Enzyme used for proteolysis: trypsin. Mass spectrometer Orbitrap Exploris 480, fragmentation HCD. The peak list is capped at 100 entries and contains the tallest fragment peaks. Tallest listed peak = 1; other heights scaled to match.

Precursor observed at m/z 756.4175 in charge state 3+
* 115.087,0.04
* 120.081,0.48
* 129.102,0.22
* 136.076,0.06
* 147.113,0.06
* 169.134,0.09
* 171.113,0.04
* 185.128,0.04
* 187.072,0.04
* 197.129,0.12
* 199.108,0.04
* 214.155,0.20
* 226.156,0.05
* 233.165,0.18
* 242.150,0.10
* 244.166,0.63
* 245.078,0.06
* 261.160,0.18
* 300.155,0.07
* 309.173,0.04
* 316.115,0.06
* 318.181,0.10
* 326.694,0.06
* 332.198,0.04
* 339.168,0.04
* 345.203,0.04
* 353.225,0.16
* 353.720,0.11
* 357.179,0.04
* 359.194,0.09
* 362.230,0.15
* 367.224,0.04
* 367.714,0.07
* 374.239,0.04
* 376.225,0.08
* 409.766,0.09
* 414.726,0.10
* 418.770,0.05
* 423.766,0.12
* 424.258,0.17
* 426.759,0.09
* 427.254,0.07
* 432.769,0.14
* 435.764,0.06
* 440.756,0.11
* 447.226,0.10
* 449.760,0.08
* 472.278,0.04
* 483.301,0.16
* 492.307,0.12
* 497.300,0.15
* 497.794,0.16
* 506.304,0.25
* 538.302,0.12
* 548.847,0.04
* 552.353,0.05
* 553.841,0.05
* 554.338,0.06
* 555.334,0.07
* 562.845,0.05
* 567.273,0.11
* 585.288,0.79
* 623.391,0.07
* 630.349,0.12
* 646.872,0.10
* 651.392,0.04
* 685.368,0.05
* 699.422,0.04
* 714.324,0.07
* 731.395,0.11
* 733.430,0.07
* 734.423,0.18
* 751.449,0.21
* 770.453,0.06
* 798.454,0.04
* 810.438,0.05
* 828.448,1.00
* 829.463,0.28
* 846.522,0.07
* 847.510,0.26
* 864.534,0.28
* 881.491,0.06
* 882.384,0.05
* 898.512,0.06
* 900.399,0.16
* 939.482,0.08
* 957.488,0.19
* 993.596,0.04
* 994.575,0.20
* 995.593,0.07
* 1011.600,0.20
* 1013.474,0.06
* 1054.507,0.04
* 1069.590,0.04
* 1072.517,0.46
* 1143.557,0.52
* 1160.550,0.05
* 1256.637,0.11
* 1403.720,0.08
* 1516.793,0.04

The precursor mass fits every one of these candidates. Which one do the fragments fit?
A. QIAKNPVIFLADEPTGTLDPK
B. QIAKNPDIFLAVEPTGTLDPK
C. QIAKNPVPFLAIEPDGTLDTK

Answer: A, QIAKNPVIFLADEPTGTLDPK.

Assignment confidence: almost certain, 99%
Fragment matches: 147.11 [y1], 244.17 [y2], 359.19 [y3], 472.28 [y4], 630.35 [y6], 731.40 [y7], 828.45 [y8], 414.73 [y8 2+], 957.49 [y9], 1072.52 [y10], 1143.56 [y11], 1256.64 [y12], 1403.72 [y13], 1516.79 [y14], 242.15 [b2], 326.69 [b6 2+], 751.45 [b7], 376.23 [b7 2+], 864.53 [b8], 432.77 [b8 2+], 1011.60 [b9], 506.30 [b9 2+], 562.85 [b10 2+], 129.10 [y1-H2O], 226.16 [y2-H2O], 810.44 [y8-H2O], 939.48 [y9-H2O], 1054.51 [y10-H2O], 424.26 [b4-NH3], 538.30 [b5-NH3], 318.18 [b6-NH3 2+], 733.43 [b7-H2O], 734.42 [b7-NH3], 367.22 [b7-H2O 2+], 367.71 [b7-NH3 2+], 846.52 [b8-H2O], 847.51 [b8-NH3], 423.77 [b8-H2O 2+], 993.60 [b9-H2O], 994.58 [b9-NH3], 497.30 [b9-H2O 2+], 497.79 [b9-NH3 2+], 553.84 [b10-H2O 2+], 554.34 [b10-NH3 2+], 646.87 [b12-H2O 2+], 214.16 [a2], 169.13 [int. PV-CO], 171.11 [int. PT-CO], 185.13 [int. IA], 187.07 [int. AD], 197.13 [int. PV], 199.11 [int. PT], 233.17 [int. IF-CO], 245.08 [int. DE], 261.16 [int. IF], 300.16 [int. LAD], 316.12 [int. ADE], 332.20 [int. FLA], 357.18 [int. PTGT], 447.23 [int. FLAD], 585.29 [int. PTGTLD], 120.08 [imm(F)]